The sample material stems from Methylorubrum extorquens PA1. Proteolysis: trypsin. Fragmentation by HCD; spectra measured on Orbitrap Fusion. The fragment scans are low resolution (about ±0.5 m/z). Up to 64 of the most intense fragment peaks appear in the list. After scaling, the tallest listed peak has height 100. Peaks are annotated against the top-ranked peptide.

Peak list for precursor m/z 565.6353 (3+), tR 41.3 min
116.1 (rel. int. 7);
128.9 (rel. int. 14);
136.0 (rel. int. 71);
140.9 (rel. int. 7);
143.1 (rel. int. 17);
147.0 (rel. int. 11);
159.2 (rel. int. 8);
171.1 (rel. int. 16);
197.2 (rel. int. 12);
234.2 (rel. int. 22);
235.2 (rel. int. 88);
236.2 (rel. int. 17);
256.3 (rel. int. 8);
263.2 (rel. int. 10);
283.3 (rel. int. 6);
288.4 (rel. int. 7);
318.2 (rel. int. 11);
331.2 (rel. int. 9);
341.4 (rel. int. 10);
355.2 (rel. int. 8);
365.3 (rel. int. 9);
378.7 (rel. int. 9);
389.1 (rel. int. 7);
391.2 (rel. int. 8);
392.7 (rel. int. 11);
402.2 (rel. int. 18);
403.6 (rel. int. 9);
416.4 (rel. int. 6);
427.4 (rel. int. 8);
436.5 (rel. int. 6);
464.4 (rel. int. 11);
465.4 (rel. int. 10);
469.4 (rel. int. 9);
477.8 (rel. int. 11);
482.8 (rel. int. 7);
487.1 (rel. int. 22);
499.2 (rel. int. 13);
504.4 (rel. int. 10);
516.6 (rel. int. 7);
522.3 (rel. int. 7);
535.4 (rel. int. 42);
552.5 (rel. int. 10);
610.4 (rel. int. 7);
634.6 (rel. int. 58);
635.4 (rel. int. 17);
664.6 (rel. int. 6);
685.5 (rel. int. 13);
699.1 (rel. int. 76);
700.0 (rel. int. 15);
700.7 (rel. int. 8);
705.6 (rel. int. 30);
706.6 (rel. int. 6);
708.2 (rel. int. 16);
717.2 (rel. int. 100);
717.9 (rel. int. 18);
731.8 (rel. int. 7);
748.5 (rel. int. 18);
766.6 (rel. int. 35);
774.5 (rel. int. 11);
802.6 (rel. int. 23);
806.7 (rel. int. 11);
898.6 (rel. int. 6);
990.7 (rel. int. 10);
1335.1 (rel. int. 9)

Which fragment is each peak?
m/z 717.2: y_15++
m/z 235.2: a_2+
m/z 136.0: immonium Y
m/z 634.6: y_6+
m/z 535.4: y_5+
m/z 766.6: y_16++
m/z 705.6: y_7+
m/z 802.6: b_8+
m/z 234.2: y_2+
m/z 402.2: b_8++
m/z 635.4: y_6+ 13C
m/z 708.2: y_15-H2O++
m/z 806.7: y_8+
m/z 990.7: b_10+
m/z 263.2: b_2+
m/z 365.3: y_3+
m/z 522.3: b_11-H2O++
m/z 610.4: y_13++
m/z 731.8: b_15++
m/z 482.8: y_10++
m/z 706.6: y_7+ 13C
m/z 436.5: b_9-H2O++

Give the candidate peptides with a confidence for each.
YVGRPASASTAVGLMSK, high

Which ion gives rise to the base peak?
m/z 717.2 corresponds to y_15++, i.e. the last 15 residues (GRPASASTAVGLMSK), charge 2+.

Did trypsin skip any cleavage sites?
There are none.

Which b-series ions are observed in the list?
b2, b8, b10 and b15.

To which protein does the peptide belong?
2-oxoglutarate dehydrogenase E1 component (sucA, Q8KTE5), residues 965 to 981; number of other genes with the same peptide: 2.